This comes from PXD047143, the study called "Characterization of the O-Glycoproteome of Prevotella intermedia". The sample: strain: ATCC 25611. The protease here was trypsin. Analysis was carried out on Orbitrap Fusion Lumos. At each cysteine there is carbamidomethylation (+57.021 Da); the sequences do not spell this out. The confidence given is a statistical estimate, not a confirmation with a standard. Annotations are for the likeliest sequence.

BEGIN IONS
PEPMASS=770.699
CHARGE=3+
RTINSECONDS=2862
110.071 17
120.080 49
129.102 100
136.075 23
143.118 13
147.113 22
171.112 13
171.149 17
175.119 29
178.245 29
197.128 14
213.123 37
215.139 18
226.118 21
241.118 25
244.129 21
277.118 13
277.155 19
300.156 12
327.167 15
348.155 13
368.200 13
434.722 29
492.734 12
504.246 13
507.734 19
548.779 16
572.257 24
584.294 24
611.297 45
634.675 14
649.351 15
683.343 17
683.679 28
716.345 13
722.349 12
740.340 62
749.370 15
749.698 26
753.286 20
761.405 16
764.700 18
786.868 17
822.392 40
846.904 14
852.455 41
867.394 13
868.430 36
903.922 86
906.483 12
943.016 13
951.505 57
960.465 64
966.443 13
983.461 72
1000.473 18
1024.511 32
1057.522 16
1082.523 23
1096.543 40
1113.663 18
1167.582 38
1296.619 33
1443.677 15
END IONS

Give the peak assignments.
120.08 [F immonium]; 136.08 [Y immonium]; 175.12 [y1]; 244.13 [int. N[Deamidated]K]; 277.12 [int. EF]; 277.16 [int. IY]; 300.16 [int. ALD]; 327.17 [b3-CH4SO]; 348.16 [int. AEF]; 434.72 [y7++]; 504.25 [b4]; 507.73 [b8++]; 548.78 [y9++]; 572.26 [b9++]; 584.29 [y10++]; 611.30 [y5]; 683.34 [y17+++]; 683.68 [y17+++ iso1]; 722.35 [y12++]; 740.34 [y6]; 749.37 [precursor-CH4SO+++]; 749.70 [precursor-CH4SO+++ iso1]; 764.70 [precursor-H2O+++]; 786.87 [y13++]; 822.39 [y14++]; 867.39 [b7]; 868.43 [y7]; 903.92 [y15++]; 960.47 [y16++]; 966.44 [y8-NH3]; 983.46 [y8]; 1024.51 [y17++]; 1096.54 [y9]; 1167.58 [y10]; 1296.62 [y11]; 1443.68 [y12]

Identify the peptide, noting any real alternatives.
M[Oxidation]N[Deamidated]KIYAEFEALDKEYAAMR (very high)